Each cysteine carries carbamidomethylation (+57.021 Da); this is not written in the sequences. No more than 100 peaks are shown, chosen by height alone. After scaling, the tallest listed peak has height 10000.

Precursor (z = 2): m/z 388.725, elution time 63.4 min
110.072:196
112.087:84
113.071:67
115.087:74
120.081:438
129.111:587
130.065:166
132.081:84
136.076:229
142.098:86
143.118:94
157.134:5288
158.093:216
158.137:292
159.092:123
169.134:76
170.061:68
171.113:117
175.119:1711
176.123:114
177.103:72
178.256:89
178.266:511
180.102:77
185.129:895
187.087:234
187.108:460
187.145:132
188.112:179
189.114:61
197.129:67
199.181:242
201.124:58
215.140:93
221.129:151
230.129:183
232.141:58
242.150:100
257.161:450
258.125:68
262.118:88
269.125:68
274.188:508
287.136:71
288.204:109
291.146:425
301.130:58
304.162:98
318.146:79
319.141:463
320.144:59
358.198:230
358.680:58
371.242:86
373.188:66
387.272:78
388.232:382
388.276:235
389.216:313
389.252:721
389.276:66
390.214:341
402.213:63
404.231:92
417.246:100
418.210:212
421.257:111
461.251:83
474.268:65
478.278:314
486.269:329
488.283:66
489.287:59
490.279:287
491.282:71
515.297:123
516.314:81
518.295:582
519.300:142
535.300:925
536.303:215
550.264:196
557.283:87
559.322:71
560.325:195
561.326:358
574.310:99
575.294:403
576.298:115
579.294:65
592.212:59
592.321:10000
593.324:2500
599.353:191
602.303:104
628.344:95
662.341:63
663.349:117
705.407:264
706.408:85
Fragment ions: y1 = 175.119, y2 = 274.188, y3 = 421.257, y4 = 478.278, y5 = 535.300, y6 = 592.321, y7 = 705.407, b2 = 185.129, b3 = 242.150, y1-NH3 = 158.093, y2-NH3 = 257.161, y3-NH3 = 404.231, y4-NH3 = 461.251, y6-NH3 = 575.294, a2 = 157.134, LG-CO internal = 143.118, LG internal = 171.113, GGF internal = 262.118, GGGF internal = 319.141, R-NH3 immonium = 112.087, F immonium = 120.081, a2 13C = 158.137, y1 13C = 176.123, GGGF internal 13C = 320.144, y5 13C = 536.303, y6-NH3 13C = 576.298, y6 13C = 593.324, y7 13C = 706.408
Top hit: ALGGGFVR [confident, 99%]
PTMs: none
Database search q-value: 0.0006
Organism: Rhizobium etli
Precursor neutral mass: 775.435 Da
Residues whose order the peaks leave open: none

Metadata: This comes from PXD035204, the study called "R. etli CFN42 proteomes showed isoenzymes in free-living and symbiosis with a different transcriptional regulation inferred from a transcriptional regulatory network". organism=Rhizobium etli CFN 42. Conditions of this sample: strain: CFN42; material: free-living cells; setting: free-living culture; time: 6 h growth; medium: minimal medium with ammonium chloride and succinate. Digestion was done with trypsin. Run on LTQ, fragmented with HCD.